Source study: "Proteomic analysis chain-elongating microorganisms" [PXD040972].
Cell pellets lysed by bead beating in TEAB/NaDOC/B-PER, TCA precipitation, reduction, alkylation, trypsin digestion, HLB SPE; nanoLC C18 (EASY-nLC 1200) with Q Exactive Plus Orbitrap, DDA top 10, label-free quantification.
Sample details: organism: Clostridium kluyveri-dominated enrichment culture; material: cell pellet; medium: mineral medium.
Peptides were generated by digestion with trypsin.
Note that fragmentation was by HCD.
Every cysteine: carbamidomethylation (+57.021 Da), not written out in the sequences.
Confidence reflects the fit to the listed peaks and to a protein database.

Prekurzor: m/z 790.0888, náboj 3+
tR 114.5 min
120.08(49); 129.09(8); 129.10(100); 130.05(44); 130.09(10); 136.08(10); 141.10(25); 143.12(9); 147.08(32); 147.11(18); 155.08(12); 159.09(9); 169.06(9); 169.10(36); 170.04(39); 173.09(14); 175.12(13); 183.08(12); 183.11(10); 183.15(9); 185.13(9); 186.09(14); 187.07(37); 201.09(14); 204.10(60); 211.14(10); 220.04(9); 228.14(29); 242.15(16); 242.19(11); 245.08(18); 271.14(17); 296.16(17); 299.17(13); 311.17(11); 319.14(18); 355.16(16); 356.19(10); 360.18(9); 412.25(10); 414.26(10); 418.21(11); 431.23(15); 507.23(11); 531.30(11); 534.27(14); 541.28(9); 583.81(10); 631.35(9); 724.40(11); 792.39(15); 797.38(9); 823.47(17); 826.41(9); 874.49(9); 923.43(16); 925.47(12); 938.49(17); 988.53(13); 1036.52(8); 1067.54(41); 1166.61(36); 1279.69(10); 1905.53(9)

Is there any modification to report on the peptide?
Negative.

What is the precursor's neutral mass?
Result 2367.245 Da; calc: (m/z − 1.00728) × 3.

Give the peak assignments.
120.08 [imm. F]; 130.05 [y1-NH3]; 147.08 [y1]; 186.09 [y2-H2O]; 187.07 [y2-NH3]; 204.10 [y2]; 228.14 [internal AGV]; 242.15 [b3]; 271.14 [internal GNV]; 319.14 [internal FGN]; 355.16 [internal PEQ]; 356.19 [internal QAGV]; 360.18 [y4]; 412.25 [internal VIQA]; 418.21 [internal FGNV]; 431.23 [y5]; 534.27 [b10^2]; 583.81 [b11^2]; 724.40 [b7]; 823.47 [b8]; 925.47 [y10-NH3]; 938.49 [b9]; 1067.54 [b10]; 1166.61 [b11]; 1279.69 [b12]

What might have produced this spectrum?
AGIKPEQVDEVIFGNVIQAGVGQ
Probability correct: 99%

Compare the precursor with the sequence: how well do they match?
theoretical_mz=790.0884; error=+0.5 ppm.